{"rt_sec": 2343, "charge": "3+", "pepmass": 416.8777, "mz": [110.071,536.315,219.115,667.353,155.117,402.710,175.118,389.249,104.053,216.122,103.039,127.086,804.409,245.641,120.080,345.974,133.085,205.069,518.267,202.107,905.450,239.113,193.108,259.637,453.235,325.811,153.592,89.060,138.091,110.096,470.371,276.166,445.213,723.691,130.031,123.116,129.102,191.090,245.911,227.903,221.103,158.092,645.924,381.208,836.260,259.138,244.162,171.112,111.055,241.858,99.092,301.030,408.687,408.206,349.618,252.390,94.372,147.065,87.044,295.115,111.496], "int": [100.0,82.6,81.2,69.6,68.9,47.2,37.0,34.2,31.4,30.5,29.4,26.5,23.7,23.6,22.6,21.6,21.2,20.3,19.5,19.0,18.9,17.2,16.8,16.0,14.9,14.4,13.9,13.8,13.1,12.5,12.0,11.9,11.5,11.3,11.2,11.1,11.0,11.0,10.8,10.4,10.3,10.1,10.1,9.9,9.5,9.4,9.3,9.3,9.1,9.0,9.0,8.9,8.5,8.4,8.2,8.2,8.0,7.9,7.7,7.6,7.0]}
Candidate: M[Oxidation]VPTHMFLTR
Certainty: 0.99
Formula: C55H89N15O14S2; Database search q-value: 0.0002; Source protein: Pyruvoyl-dependent arginine decarboxylase AaxB (pdaD, A0A0K2GIA2); Position in protein: 1-10; Neutral mass: 1247.611 Da; Order not shown by the fragments: M1-P3
Interpreted peaks: 104.053 Imm-M, 110.071 Imm-H, 120.080 Imm-F, 158.092 y1-17, 175.118 y1, 219.115 a2, 221.103 TH-18 internal, 239.113 TH internal, 259.138 y2-17, 276.166 y2, 389.249 y3, 402.710 y6^2+, 445.213 b4, 453.235 y7^2+, 518.267 b5-64, 536.315 y4, 667.353 y5, 804.409 y6, 905.450 y7

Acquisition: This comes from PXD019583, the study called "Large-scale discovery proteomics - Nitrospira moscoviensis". The sample derives from Nitrospira moscoviensis. The sample: run type: fraction series; strain: M-1; genome: NZ_CP011801.1; material: cells; medium: NOB mineral salts medium with nitrite; setting: membrane bioreactor, steady state; extract: soluble protein fraction, high pH reversed-phase fractionated; fraction: high pH fraction 7. The proteins were cleaved with trypsin. Acquisition instrument: Q Exactive.